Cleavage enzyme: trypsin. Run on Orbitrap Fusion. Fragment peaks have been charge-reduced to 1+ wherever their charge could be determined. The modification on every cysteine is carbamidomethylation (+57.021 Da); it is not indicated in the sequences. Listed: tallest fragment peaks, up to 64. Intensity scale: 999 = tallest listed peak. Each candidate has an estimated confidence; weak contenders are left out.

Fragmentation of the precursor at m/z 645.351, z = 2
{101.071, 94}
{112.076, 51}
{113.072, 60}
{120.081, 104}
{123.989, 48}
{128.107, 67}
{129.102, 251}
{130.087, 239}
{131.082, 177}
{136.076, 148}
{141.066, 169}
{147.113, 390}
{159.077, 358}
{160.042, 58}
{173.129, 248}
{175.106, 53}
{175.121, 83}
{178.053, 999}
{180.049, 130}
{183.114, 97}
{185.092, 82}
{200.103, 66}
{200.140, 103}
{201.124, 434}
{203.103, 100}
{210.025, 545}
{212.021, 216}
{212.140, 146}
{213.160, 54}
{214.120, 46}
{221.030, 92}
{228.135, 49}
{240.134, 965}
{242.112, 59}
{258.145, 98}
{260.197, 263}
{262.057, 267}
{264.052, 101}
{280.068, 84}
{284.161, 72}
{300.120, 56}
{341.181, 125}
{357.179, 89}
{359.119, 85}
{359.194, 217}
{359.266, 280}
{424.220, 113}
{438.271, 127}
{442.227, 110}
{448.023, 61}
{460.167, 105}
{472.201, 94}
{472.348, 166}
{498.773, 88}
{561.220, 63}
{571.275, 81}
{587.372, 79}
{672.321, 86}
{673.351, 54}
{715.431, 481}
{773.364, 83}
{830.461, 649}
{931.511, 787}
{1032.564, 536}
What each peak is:
129.102,y1-H2O
130.087,y1-NH3
131.082,a2
141.066,b2-H2O
147.113,y1
159.077,b2
173.129,int(TV-CO)
175.106,int(TT-CO)
183.114,int(TV-H2O)
185.092,int(TT-H2O)
201.124,int(TV)
203.103,int(TT)
213.160,int(IV)
240.134,b3-H2O
258.145,b3
260.197,y2
341.181,b4-H2O
357.179,int(GADI)
359.119,int(DGAD)
359.194,b4
359.266,y3
442.227,b5-H2O
472.348,y4
587.372,y5
715.431,y7
830.461,y8
931.511,y9
1032.564,y10
Matches:
1. GTVTTDGADIVIK (prob. 0.99)
PTMs: none | Calculated mass: 1288.6874 Da | Matched intensity: 62% | Bonds covered: 10 of 12 | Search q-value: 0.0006 | Observed mass: 1288.687 Da